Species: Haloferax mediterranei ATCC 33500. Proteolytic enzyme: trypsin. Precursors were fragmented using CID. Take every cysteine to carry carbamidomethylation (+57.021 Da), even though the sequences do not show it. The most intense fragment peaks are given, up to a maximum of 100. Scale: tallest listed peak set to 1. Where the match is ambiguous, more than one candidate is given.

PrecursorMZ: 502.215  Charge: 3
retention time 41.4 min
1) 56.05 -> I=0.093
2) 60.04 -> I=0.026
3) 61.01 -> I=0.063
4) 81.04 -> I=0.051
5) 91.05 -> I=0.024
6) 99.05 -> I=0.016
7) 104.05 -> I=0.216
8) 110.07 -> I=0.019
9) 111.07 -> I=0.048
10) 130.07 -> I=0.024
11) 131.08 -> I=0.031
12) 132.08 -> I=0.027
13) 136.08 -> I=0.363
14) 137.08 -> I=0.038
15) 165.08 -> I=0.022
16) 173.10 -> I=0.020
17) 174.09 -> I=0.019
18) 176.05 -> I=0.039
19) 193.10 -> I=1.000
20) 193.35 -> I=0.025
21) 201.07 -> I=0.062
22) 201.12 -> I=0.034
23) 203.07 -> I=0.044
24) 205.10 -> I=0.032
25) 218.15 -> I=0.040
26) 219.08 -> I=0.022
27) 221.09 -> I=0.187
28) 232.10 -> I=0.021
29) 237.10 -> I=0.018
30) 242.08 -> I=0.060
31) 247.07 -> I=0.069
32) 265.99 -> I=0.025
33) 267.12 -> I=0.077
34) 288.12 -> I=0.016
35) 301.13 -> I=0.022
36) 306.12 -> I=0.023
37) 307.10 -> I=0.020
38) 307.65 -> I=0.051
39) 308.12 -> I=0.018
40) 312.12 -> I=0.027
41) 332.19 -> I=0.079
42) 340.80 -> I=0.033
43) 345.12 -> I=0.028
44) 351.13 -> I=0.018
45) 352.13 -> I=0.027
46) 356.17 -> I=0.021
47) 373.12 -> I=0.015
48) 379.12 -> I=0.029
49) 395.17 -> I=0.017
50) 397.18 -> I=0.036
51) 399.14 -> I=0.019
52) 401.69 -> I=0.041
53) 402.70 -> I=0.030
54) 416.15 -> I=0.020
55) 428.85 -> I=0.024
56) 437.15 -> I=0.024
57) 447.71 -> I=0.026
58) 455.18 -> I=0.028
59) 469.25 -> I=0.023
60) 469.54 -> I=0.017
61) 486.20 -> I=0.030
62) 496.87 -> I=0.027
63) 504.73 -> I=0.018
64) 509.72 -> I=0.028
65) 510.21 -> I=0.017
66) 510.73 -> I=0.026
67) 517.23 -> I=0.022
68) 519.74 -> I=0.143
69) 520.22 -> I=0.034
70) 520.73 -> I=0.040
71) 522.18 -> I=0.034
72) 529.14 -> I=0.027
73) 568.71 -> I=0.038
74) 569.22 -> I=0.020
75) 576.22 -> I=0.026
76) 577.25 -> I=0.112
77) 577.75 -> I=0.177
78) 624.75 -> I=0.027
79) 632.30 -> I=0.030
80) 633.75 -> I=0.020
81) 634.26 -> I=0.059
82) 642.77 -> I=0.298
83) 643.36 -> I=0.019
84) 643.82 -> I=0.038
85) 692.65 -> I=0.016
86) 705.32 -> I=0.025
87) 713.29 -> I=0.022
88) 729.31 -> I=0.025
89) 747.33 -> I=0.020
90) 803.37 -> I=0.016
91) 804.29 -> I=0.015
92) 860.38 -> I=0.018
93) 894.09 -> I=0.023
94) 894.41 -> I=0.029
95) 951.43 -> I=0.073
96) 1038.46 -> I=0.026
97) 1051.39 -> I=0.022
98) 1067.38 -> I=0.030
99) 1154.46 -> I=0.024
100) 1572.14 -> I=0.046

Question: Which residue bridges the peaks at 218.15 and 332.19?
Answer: The gap is 114.04, which matches asparagine (N), residue mass 114.04.

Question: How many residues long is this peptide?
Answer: 13 residues long.

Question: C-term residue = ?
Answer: K, that is, lysine.

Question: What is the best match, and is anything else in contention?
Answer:
  GYMDSGFDYHNAK [0.99]

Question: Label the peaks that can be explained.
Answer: 60.04 -> imm S, 104.05 -> imm M, 136.08 -> imm Y, 193.10 -> a2, 201.12 -> y2-NH3, 203.07 -> internal DS, 205.10 -> internal GF, 218.15 -> y2, 221.09 -> b2, 247.07 -> internal MD, 332.19 -> y3, 352.13 -> b3, 428.85 -> y11+++, 447.71 -> y7++, 469.25 -> y4, 510.73 -> y9-H2O++, 519.74 -> y9++, 577.25 -> y10++, 632.30 -> y5, 634.26 -> y11-NH3++, 642.77 -> y11++, 747.33 -> y6, 894.41 -> y7, 951.43 -> y8, 1038.46 -> y9